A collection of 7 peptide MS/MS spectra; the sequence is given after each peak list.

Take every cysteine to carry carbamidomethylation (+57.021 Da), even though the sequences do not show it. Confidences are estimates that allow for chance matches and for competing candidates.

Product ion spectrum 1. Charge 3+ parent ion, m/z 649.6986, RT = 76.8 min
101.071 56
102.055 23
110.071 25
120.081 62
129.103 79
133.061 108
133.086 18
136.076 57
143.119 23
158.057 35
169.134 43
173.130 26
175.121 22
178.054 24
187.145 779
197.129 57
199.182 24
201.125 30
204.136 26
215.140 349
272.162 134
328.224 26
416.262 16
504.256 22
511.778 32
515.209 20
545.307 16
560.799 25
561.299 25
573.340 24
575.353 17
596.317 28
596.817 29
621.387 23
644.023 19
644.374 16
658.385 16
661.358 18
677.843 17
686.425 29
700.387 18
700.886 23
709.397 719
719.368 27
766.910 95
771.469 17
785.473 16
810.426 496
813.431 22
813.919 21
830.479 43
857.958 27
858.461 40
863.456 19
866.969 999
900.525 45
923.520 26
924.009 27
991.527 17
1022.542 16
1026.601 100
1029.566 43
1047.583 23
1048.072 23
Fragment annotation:
| m/z | ion |
|---|---|
| 866.97 | y14^2 |
| 187.15 | a2 |
| 709.40 | y11^2 |
| 810.43 | y13^2 |
| 215.14 | b2 |
| 766.91 | y12^2 |
| 197.13 | b2-H2O |
| 136.08 | Y immonium |
| 101.07 | Q immonium |
| 900.53 | y7 |
| 858.46 | y14-NH3^2 |
| 201.13 | LS internal |
| 857.96 | y14-H2O^2 |
| 173.13 | LS-CO internal |
| 328.22 | b3 |
| 700.89 | y11-NH3^2 |
| 102.06 | E immonium |
| 175.12 | y1 |
| 644.02 | precursor-NH3^3 |
| 700.39 | y11-H2O^2 |
| 771.47 | y6 |
| 658.39 | y5 |
| 416.26 | y3 |
| 545.31 | y4 |
Ranked matches:
1. TLLSDPTYRELIEQLR	confident
Monoisotopic mass: 1946.0473 Da
Matched intensity: 75%
From protein: Stress-induced-phosphoprotein 1 (STIP1, P31948)
Protein positions: 145-160
Taxon: Homo sapiens
Neutral mass: 1946.074 Da
Order taken from the database: T1-L2, P6-R9, Q14-L15

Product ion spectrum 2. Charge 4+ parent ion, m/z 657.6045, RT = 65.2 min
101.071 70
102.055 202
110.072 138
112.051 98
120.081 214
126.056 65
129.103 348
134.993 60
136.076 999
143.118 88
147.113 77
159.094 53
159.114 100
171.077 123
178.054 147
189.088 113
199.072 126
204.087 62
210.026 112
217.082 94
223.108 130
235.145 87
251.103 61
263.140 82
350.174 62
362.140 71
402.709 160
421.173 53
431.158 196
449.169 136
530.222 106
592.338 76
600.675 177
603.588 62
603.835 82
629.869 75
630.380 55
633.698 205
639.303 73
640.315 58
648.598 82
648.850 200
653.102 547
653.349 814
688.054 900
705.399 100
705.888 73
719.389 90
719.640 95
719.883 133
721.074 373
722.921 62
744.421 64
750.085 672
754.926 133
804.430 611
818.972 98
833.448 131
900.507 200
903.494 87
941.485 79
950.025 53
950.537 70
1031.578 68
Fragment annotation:
| m/z | ion |
|---|---|
| 136.08 | Y immonium |
| 688.05 | y18^3 |
| 653.35 | precursor-NH3^4 |
| 750.09 | y20^3 |
| 804.43 | y21^3 |
| 653.10 | precursor-H2O^4 |
| 721.07 | y19^3 |
| 129.10 | y1-H2O |
| 633.70 | y17^3 |
| 102.06 | a1 |
| 900.51 | y16^2 |
| 648.85 | y12^2 |
| 600.68 | y16^3 |
| 402.71 | y8^2 |
| 110.07 | H immonium |
| 449.17 | b4-H2O |
| 754.93 | y14^2 |
| 833.45 | y22^3 |
| 223.11 | SY-CO internal |
| 199.07 | b2-H2O |
| 189.09 | a2 |
| 705.40 | y13^2 |
| 818.97 | y15^2 |
| 217.08 | b2 |
| 235.15 | VY-CO internal |
| 903.49 | b15-H2O^2 |
| 263.14 | VY internal |
| 941.49 | y9 |
| 147.11 | y1 |
| 592.34 | y6 |
| 362.14 | b3-H2O |
| 101.07 | Q immonium |
| 1031.58 | y18^2 |
| 350.17 | YSV internal |
| 251.10 | SY internal |
Ranked matches:
1. ESYSVYVYKVLKQVHPDTGISSK	confident
Monoisotopic mass: 2626.3643 Da
Matched intensity: 76%
Neutral mass: 2626.389 Da
Order taken from the database: K12-V14, P16-D17, T18-S22

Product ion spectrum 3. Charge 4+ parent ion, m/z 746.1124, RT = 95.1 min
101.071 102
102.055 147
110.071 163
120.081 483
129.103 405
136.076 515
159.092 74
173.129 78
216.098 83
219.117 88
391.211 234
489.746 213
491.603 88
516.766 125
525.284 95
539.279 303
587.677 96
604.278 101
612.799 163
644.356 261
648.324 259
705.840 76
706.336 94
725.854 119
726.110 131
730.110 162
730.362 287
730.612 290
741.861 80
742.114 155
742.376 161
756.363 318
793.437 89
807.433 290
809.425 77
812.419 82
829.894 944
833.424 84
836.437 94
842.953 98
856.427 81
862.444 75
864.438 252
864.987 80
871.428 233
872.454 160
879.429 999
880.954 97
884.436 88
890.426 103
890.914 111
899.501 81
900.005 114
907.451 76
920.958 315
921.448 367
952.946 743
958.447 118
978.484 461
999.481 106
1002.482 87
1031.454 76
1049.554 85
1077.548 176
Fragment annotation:
| m/z | ion |
|---|---|
| 879.43 | y14^2 |
| 829.89 | y13^2 |
| 952.95 | y15^2 |
| 136.08 | Y immonium |
| 120.08 | F immonium |
| 978.48 | b9 |
| 756.36 | y12^2 |
| 539.28 | b10^2 |
| 730.61 | precursor-CH4SO^4 2nd isotope |
| 730.36 | precursor-CH4SO^4 isotope |
| 644.36 | b6 |
| 648.32 | y10^2 |
| 864.44 | b8 |
| 391.21 | b3 |
| 489.75 | b9^2 |
| 1077.55 | b10 |
| 612.80 | b11^2 |
| 730.11 | precursor-CH4SO^4 |
| 742.11 | precursor-NH3^4 isotope |
| 101.07 | Q immonium |
| 604.28 | b11-NH3^2 |
| 706.34 | y11^2 isotope |
| 1002.48 | y16^2 |
| 1049.55 | a10 |
| 741.86 | precursor-NH3^4 |
| 705.84 | y11^2 |
| 907.45 | b22^3 |
| 159.09 | W immonium |
Ranked matches:
1. AYRPGVYGNVM(+15.99)VFTDWIYRQMRADG	fairly confident
Monoisotopic mass: 2980.4113 Da
Matched intensity: 62%
From protein: Transmembrane protease serine 2 (TMPRSS2, O15393)
Protein positions: 468-492
Taxon: Homo sapiens
Neutral mass: 2980.420 Da
Order taken from the database: A1-R3, P4-V6, Y7-G8, W16-R22, A23-G25

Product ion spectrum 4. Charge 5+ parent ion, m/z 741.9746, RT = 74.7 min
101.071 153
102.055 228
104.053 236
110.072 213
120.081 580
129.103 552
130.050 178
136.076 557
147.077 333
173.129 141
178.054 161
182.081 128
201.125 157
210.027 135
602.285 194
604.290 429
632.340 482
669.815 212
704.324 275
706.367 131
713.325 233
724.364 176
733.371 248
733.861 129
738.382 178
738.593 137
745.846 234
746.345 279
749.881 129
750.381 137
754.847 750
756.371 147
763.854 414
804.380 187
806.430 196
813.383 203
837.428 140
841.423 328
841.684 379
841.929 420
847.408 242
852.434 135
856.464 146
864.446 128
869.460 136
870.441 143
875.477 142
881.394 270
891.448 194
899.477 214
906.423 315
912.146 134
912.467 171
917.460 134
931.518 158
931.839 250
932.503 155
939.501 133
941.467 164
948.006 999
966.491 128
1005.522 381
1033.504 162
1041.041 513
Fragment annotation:
| m/z | ion |
|---|---|
| 948.01 | y16^2 |
| 754.85 | b14-H2O^2 |
| 120.08 | F immonium |
| 1041.04 | y18^2 |
| 632.34 | y16^3 |
| 604.29 | b11^2 |
| 763.85 | b14^2 |
| 1005.52 | y17^2 |
| 147.08 | y1 |
| 906.42 | b17^2 |
| 704.32 | b13-H2O^2 |
| 104.05 | M immonium |
| 713.33 | b13^2 |
| 899.48 | y15^2 |
| 110.07 | H immonium |
| 669.82 | b12^2 |
| 813.38 | b15^2 |
| 806.43 | y13^2 |
| 804.38 | b15-H2O^2 |
| 130.05 | y1-NH3 |
| 201.13 | TV internal |
| 101.07 | Q immonium |
| 173.13 | TV-CO internal |
| 750.38 | y12^2 isotope |
| 939.50 | y16-NH3^2 |
| 706.37 | y11^2 |
| 749.88 | y12^2 |
Ranked matches:
1. KIAQNDHDLGDMSTVADPSVISHLFSHRCLTIQ	fairly confident
Monoisotopic mass: 3704.8039 Da
Matched intensity: 52%
From protein: Acetyl-coenzyme A synthetase, cytoplasmic (ACSS2, Q9NR19)
Protein positions: 669-701
Taxon: Homo sapiens
Neutral mass: 3704.837 Da
Order taken from the database: K1-D11, S19-V20, H23-I32

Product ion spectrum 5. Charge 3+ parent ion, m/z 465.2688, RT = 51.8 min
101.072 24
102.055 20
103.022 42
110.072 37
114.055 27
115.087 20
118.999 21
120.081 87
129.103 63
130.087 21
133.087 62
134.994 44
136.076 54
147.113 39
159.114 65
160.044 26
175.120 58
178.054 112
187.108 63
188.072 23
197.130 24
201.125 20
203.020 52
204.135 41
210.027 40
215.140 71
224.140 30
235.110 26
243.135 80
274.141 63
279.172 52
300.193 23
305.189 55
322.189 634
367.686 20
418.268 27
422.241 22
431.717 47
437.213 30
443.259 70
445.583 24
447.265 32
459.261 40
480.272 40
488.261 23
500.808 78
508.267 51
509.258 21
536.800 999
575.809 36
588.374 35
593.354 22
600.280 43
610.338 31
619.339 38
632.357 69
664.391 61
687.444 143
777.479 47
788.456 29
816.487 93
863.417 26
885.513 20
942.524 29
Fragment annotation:
| m/z | ion |
|---|---|
| 536.80 | b9^2 |
| 322.19 | y2 |
| 120.08 | F immonium |
| 632.36 | y10-NH3^2 |
| 664.39 | b6-NH3 |
| 175.12 | y1 |
| 136.08 | Y immonium |
| 777.48 | b7-NH3 |
| 600.28 | y4 |
| 459.26 | precursor-H2O^3 |
| 575.81 | y9-NH3^2 |
| 610.34 | b10^2 |
| 437.21 | y3 |
| 114.06 | b1 |
| 593.35 | b5-NH3 |
Ranked matches:
1. (+42.01)-ALRARALYDFR	fairly confident
Monoisotopic mass: 1392.7626 Da
Matched intensity: 51%
From protein: Sorting nexin-18 (SNX18, Q96RF0)
Protein positions: 2-12
Taxon: Homo sapiens
Neutral mass: 1392.785 Da
Order taken from the database: L2-L7

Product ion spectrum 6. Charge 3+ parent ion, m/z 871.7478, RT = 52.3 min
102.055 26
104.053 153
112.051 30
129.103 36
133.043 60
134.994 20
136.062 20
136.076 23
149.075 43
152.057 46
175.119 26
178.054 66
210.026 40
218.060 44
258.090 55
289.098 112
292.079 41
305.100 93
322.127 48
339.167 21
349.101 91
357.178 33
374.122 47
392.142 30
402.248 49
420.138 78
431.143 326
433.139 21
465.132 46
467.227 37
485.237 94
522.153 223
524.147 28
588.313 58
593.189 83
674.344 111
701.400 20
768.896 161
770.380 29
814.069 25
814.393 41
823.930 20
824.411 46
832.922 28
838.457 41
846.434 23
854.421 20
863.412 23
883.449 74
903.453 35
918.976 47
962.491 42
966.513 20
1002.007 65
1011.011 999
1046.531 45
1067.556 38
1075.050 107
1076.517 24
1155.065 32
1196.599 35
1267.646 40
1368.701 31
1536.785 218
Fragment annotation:
| m/z | ion |
|---|---|
| 1011.01 | y19^2 |
| 522.15 | b4 |
| 1536.79 | y14 |
| 768.90 | y14^2 |
| 104.05 | M immonium |
| 289.10 | CGA internal |
| 1075.05 | y21^2 |
| 485.24 | PSATQ internal |
| 305.10 | b2 |
| 349.10 | MCG internal |
| 593.19 | b5 |
| 420.14 | MCGA internal |
| 883.45 | y16^2 |
| 1002.01 | y19-H2O^2 |
| 133.04 | C(cam) immonium |
| 588.31 | y5 |
| 402.25 | y3 |
| 918.98 | y17^2 |
| 465.13 | b3 |
| 824.41 | y15-NH3^2 |
| 1046.53 | y20^2 |
| 218.06 | CG internal |
| 962.49 | y18^2 |
| 292.08 | MC internal |
| 838.46 | y7 |
| 1267.65 | y11 |
| 1067.56 | y9 |
| 1196.60 | y10 |
| 357.18 | PSAT internal |
| 1155.07 | y22^2 |
| 1368.70 | y12 |
| 832.92 | y15^2 |
| 102.06 | E immonium |
| 175.12 | y1 |
| 966.51 | y8 |
| 701.40 | y6 |
| 823.93 | y15-H2O^2 |
Ranked matches:
1. (+42.01)-MMCGAPSATQPATAETQHIADQVR	confident
Monoisotopic mass: 2612.1781 Da
Matched intensity: 73%
From protein: Cystatin-B (CSTB, P04080)
Protein positions: 1-24
Taxon: Homo sapiens
Neutral mass: 2612.222 Da
Order taken from the database: M1-M2, P11-A12, A20-D21, Q22-V23

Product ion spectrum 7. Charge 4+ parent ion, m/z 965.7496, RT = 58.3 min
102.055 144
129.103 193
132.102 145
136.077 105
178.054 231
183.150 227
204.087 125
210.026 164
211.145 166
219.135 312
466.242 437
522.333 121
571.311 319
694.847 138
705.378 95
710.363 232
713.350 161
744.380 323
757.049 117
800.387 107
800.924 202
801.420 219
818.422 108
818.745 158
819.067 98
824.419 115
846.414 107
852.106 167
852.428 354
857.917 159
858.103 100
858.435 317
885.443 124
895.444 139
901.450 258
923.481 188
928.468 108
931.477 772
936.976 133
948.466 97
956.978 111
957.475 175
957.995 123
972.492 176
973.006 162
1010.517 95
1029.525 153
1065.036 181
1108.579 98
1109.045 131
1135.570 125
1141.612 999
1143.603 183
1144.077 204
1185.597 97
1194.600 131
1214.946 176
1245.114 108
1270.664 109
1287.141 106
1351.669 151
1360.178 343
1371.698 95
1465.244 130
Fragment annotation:
| m/z | ion |
|---|---|
| 1141.61 | y10 |
| 931.48 | y8 |
| 466.24 | y8^2 |
| 1360.18 | b29^2 |
| 744.38 | b16^2 |
| 571.31 | y10^2 |
| 219.14 | y2 |
| 901.45 | b19^2 |
| 710.36 | b23^3 |
| 183.15 | PL-CO internal |
| 801.42 | b17^2 isotope |
| 1144.08 | b25^2 |
| 800.92 | b17^2 |
| 1065.04 | b23^2 |
| 972.49 | b21^2 |
| 211.15 | PL internal |
| 713.35 | PEKTQE internal |
| 857.92 | y16-NH3^2 |
| 1029.53 | b22^2 |
| 1351.67 | b29-NH3^2 |
| 132.10 | y1 |
| 102.06 | E immonium |
| 694.85 | b15^2 |
| 936.98 | b20^2 |
| 1194.60 | b26^2 |
| 1465.24 | b31^2 |
| 1135.57 | b25-NH3^2 |
| 1270.66 | y11 |
| 928.47 | b20-NH3^2 |
| 1245.11 | b27^2 |
| 1287.14 | b28-NH3^2 |
| 1185.60 | b13-NH3 |
| 705.38 | y6 |
| 1371.70 | y12 |
Ranked matches:
1. SKVGGTKPAGGDFGEVLNSAANASATTTEPLPEKTQESL	fairly confident
Monoisotopic mass: 3858.9123 Da
Matched intensity: 63%
From protein: Tumor protein D52 (TPD52, P55327)
Protein positions: 186-224
Taxon: Homo sapiens
Neutral mass: 3858.969 Da
Order taken from the database: S1-E15, N18-S19, S24-A25, P30-L31, P32-E33, K34-E37

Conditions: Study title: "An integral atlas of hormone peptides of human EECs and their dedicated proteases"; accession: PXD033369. Species of origin: Homo sapiens. Protein digestion was performed with trypsin. The mass spectrometer was Orbitrap Exploris 480.